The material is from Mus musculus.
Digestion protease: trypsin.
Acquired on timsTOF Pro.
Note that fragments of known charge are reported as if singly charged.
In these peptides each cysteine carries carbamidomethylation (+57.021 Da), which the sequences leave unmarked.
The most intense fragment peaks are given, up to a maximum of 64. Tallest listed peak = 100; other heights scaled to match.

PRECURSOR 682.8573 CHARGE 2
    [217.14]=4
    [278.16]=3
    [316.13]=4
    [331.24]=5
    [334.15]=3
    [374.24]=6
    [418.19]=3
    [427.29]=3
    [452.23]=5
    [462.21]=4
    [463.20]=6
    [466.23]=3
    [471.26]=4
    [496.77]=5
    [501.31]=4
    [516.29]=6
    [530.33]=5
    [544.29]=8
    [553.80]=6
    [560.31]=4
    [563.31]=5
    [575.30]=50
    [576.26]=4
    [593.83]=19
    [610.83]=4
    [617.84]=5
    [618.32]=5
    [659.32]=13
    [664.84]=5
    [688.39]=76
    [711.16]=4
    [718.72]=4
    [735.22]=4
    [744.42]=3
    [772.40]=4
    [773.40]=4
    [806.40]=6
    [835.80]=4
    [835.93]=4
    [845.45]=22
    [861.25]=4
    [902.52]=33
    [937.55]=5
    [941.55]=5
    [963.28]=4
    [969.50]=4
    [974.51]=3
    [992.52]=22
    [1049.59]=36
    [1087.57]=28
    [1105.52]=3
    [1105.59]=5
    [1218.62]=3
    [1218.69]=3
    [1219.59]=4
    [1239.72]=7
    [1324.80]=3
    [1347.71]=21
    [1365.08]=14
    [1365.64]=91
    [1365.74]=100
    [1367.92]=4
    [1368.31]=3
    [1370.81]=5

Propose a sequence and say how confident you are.
EWFK[hydroxyisobutyryl]IEDAIK, high, 90%

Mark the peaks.
316.13 b2, 331.24 y3, 463.20 b3, 516.29 y8-H2O(2+), 575.30 y5, 659.32 b4-H2O, 688.39 y6, 772.40 b5-H2O, 902.52 y7, 1049.59 y8, 1105.52 b8

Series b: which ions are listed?
b2, b3 and b8.